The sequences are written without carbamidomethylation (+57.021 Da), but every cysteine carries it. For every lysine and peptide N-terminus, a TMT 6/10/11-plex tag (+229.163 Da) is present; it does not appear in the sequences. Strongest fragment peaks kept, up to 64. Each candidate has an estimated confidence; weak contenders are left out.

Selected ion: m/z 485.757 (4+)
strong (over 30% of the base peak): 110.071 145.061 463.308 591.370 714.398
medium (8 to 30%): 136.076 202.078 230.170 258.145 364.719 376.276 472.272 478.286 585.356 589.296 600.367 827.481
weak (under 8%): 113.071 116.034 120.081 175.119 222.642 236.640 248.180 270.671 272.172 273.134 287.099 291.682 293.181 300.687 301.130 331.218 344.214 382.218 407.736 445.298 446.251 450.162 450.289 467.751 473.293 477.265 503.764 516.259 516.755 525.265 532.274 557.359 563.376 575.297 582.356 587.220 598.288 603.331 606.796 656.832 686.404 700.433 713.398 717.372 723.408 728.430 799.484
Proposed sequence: TFIHYN(+0.98)GNYHSK, confident, 99%
PTMs: deamidation on N6 | Elemental formula: C84[13C]8H132N20[15N]2O24 | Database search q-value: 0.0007 | Stretches of unproven order: none
Peak annotations:
110.071	immonium H
120.081	immonium F
136.076	immonium Y
230.170	intact tag
273.134	HY-CO internal
287.099	N(+0.98)GN internal
291.682	y3-H2O++
300.687	y3++
301.130	HY internal
331.218	b1
364.719	b4++
376.276	y1
382.218	y4++
445.298	y2-H2O
446.251	b5++
450.162	YN(+0.98)GN internal
450.289	a2
463.308	y2
467.751	y6++
478.286	b2
503.764	b6++
516.259	y7-H2O++
516.755	y7-NH3++
525.265	y7++
532.274	b7++
563.376	a3
582.356	y3-H2O
589.296	b8++
591.370	b3
598.288	y8-NH3++
600.367	y3
606.796	y8++
700.433	a4
728.430	b4

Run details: Organism(s): Chryseobacterium sp. P567. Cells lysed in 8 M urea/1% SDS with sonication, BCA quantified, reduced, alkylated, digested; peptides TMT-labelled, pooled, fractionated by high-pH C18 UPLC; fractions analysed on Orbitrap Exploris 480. Digestion enzyme: trypsin. Instrument: Orbitrap Exploris 480 (fragmentation by HCD).